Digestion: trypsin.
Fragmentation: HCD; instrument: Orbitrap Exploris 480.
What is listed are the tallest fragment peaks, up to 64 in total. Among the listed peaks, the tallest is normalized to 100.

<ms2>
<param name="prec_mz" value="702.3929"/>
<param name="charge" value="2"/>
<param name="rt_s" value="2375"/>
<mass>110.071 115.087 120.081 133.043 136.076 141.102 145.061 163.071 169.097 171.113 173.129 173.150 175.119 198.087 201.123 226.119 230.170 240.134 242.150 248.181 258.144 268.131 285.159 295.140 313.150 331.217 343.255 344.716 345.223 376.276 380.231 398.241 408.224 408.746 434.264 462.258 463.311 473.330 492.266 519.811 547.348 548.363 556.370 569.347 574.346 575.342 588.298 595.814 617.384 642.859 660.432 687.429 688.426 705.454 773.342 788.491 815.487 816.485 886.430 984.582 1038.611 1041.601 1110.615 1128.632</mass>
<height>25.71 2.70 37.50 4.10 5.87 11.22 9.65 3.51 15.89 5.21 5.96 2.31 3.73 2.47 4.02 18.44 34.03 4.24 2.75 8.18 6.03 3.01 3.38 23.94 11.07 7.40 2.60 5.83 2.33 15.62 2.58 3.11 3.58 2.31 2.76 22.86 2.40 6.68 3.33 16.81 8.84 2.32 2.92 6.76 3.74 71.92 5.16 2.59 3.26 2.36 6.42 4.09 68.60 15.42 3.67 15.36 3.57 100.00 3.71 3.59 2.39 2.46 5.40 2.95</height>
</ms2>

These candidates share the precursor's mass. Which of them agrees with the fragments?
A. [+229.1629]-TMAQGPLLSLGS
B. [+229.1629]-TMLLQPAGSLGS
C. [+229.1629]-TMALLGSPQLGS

Answer B: [+229.1629]-TMLLQPAGSLGS. Totals of matched b and y ions: 5 for A, 10 for B and 6 for C.

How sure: almost certain, 99%
Annotated peaks: 141.102 is PA-CO internal, 145.061 is y2-H2O, 163.071 is y2, 169.097 is PA internal, 171.113 is LG internal, 173.129 is SL-CO internal, 201.123 is SL internal, 226.119 is QP internal, 230.170 is cleaved tag, 242.150 is LQ internal, 258.144 is y3-H2O, 313.150 is PAGS internal, 331.217 is b1, 434.264 is a2, 462.258 is b2, 547.348 is a3, 575.342 is b3, 588.298 is y7, 660.432 is a4, 688.426 is b4, 788.491 is a5, 816.485 is b5, 984.582 is b7, 1041.601 is b8, 1110.615 is b9-H2O, 1128.632 is b9